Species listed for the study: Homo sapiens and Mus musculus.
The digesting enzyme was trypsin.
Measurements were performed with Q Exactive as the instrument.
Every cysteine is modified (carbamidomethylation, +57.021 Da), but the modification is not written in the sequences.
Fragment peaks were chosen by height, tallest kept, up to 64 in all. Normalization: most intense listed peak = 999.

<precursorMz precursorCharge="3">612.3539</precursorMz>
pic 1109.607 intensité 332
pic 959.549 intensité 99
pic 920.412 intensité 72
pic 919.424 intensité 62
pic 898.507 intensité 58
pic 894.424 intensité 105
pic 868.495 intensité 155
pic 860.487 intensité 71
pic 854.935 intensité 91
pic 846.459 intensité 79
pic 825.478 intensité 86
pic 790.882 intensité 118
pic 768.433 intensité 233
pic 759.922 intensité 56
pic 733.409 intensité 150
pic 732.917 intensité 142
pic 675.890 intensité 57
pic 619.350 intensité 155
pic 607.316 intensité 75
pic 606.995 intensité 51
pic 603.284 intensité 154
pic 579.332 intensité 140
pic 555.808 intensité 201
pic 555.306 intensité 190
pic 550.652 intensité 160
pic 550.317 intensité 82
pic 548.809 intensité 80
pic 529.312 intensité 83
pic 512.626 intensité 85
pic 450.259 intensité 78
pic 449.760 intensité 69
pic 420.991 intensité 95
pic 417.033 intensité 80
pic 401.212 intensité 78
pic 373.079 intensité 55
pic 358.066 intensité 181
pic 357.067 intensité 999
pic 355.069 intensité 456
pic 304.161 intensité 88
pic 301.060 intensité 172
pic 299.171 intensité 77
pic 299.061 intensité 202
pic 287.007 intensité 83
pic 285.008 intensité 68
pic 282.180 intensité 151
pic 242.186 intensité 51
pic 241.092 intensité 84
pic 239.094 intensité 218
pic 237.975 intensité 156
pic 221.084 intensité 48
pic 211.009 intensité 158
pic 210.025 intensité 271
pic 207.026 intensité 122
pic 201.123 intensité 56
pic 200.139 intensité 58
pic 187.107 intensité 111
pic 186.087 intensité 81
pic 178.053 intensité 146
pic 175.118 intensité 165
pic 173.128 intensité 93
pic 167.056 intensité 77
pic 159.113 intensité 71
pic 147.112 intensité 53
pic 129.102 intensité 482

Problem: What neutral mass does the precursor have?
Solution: Taking the proton mass 1.00728 off the m/z and then multiplying by 3 gives 1834.040 Da.

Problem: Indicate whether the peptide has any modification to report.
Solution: No reportable modification.

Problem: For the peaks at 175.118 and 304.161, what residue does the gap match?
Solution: Gap: 129.043 | Match: glutamate (E) | Residue mass: 129.043

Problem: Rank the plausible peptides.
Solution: VSLANLKPNPGSKKPER, 99%

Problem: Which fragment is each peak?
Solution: 159.11 = a2, 175.12 = y1, 187.11 = b2, 282.18 = b3-H2O, 299.17 = int LAN, 304.16 = y2, 401.21 = y3, 449.76 = y8++, 450.26 = y8++ isotope, 512.63 = y14+++, 529.31 = y4, 550.32 = y15+++, 550.65 = y15+++ isotope, 555.31 = y10++, 555.81 = y10++ isotope, 579.33 = y16+++, 619.35 = y11++, 675.89 = y12++, 732.92 = y13++, 759.92 = y14-NH3++, 768.43 = y14++, 868.50 = y16++, 898.51 = y8, 1109.61 = y10